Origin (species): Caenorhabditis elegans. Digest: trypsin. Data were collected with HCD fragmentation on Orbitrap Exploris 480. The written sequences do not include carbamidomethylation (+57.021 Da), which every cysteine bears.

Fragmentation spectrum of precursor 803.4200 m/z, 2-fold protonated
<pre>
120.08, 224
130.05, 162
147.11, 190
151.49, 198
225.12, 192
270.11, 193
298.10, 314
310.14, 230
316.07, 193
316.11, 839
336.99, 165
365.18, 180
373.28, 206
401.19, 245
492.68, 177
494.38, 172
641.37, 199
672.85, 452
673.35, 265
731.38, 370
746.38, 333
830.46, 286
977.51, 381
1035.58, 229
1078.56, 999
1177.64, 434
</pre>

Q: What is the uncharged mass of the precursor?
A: Taking the proton mass 1.00728 off the m/z and then multiplying by 2 gives 1604.825 Da.

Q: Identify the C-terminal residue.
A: Lysine, K.

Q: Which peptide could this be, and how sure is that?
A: EGEIVTFVNWGNIK
Assignment confidence: 99%

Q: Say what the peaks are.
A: 1078.56 is y9; 316.11 is b3; 1177.64 is y10; 977.51 is y8; 731.38 is y6; 298.10 is b3-H2O; 830.46 is y7; 120.08 is imm. F; 147.11 is y1

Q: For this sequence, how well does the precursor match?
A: Theoretical m/z = 803.4172, thus error = +3.5 ppm.

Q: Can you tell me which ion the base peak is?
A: m/z 1078.56: y9, the last 9 residues (TFVNWGNIK), charge 1+.